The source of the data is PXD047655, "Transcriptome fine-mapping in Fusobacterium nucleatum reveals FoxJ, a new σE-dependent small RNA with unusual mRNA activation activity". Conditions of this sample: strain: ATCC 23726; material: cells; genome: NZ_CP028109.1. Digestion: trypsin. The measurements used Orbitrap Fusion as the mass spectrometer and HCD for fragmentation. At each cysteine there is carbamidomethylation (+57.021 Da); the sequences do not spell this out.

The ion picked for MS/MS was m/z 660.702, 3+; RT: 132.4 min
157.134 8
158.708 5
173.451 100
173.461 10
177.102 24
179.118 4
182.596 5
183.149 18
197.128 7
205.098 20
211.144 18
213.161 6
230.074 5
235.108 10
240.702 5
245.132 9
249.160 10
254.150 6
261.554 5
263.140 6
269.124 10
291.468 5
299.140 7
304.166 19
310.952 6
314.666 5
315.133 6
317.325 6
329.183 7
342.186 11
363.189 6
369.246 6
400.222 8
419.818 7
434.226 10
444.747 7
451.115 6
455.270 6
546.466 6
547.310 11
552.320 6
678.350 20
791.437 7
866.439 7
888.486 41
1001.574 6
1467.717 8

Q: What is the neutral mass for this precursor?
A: 1979.084 Da, which is the difference m/z − 1.00728 multiplied by 3.

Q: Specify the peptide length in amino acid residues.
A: Residue count: 18.

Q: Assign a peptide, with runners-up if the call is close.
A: GFVYIANTIIPLMLATDK 99%

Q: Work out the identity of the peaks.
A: a2 177.102 | b2 205.098 | b3 304.166 | internal-NTI 329.183 | internal-PLM 342.186 | y3 363.189 | internal-IANT 400.222 | y4 434.226 | y8^2+ 444.747 | internal-IPLM 455.270 | y5 547.310 | y6 678.350 | y7 791.437 | b8 866.439 | y8 888.486 | y9 1001.574

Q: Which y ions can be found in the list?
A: y3, y4, y5, y6, y7, y8 and y9.

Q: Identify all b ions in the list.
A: b2, b3 and b8.

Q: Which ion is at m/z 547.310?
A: m/z 547.310 is assigned as y5, that is, the last 5 residues (LATDK), charge 1+.